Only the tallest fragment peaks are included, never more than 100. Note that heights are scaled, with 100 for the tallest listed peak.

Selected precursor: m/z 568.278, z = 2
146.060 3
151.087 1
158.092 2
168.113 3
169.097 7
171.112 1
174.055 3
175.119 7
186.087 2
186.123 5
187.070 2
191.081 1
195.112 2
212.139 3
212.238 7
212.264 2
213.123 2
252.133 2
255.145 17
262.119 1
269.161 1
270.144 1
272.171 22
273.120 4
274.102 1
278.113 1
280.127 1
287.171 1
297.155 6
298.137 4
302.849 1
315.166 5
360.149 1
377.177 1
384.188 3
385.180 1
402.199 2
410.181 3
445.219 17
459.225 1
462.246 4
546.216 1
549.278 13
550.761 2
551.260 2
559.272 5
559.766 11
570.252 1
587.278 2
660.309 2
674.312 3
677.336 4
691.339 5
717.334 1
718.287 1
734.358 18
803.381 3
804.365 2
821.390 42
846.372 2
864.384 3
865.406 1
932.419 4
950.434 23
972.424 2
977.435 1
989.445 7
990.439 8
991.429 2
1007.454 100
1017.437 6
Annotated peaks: 158.092 (y1-NH3); 168.113 (b2-H2O); 169.097 (b2-NH3); 175.119 (y1); 186.087 (internal GQ); 186.123 (b2); 187.070 (internal GE); 255.145 (y2-NH3); 272.171 (y2); 273.120 (internal SGQ); 274.102 (internal GES); 278.113 (internal SW(kyn)); 287.171 (a3); 297.155 (b3-H2O); 298.137 (b3-NH3); 315.166 (b3); 360.149 (internal SGQS); 384.188 (b4-H2O); 402.199 (b4); 445.219 (y3-NH3); 462.246 (y3); 549.278 (y4); 559.272 (prec-H2O++); 559.766 (prec-NH3++); 570.252 (b6-NH3); 587.278 (b6); 660.309 (y5-NH3); 674.312 (b7); 677.336 (y5); 717.334 (y6-NH3); 734.358 (y6); 803.381 (y7-H2O); 804.365 (y7-NH3); 821.390 (y7); 846.372 (b8-H2O); 864.384 (b8); 932.419 (y8-H2O); 950.434 (y8); 989.445 (y9-H2O); 1007.454 (y9)
Likeliest peptide: KGESGQSW(kyn)PR
ID confidence: 90%
Lower-ranked matches: -
Mods: oxidation to kynurenine on W8
Bond coverage: 9 of 9
Protein's organism: Homo sapiens
Order not fixed by the main ion series: none

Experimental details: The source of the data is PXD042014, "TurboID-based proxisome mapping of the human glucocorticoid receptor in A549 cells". The material is from Homo sapiens. Sample conditions: strain: A549; material: cells; extract: streptavidin pull-down of biotinylated proteins. Proteins were subjected to digestion with trypsin. Instrument used: Q Exactive HF. Fragmentation used: HCD.